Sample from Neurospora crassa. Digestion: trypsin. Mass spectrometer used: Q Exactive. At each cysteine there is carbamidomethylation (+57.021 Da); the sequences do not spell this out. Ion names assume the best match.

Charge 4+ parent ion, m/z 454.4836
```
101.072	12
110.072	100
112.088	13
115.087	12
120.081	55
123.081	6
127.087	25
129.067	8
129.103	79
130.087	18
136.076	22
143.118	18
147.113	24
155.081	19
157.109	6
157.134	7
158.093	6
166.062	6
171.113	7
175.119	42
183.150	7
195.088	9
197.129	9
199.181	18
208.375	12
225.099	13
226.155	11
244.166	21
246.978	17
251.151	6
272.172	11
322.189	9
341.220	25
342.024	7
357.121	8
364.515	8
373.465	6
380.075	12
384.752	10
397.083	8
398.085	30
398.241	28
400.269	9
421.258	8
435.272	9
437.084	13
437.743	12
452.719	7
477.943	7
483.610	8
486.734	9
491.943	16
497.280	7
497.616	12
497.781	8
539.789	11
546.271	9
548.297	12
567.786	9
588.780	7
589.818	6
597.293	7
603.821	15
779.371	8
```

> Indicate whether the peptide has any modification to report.
Yes, specifically phosphorylation on S4.

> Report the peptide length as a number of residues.
It has 16 residues.

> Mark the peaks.
110.072 imm H; 129.103 y1-H2O; 120.081 imm F; 398.241 y4; 341.220 y3; 147.113 y1; 244.166 y2; 130.087 y1-NH3; 603.821 b11-H3PO4 2+; 112.088 imm R-NH3; 101.072 imm Q; 437.743 b8-H3PO4 2+; 539.789 b10-H3PO4 2+; 226.155 y2-H2O; 486.734 b8 2+; 588.780 b10 2+; 171.113 y3 2+; 157.109 b2 2+

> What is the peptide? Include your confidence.
1. RRQS[Phospho]IHGGFGQLGPPK	confident, 99%

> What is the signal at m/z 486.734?
Peak m/z 486.734 -> b8 2+: the first 8 residues (RRQSIHGG), charge 2+.

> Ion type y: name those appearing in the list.
y1, y2, y3 and y4.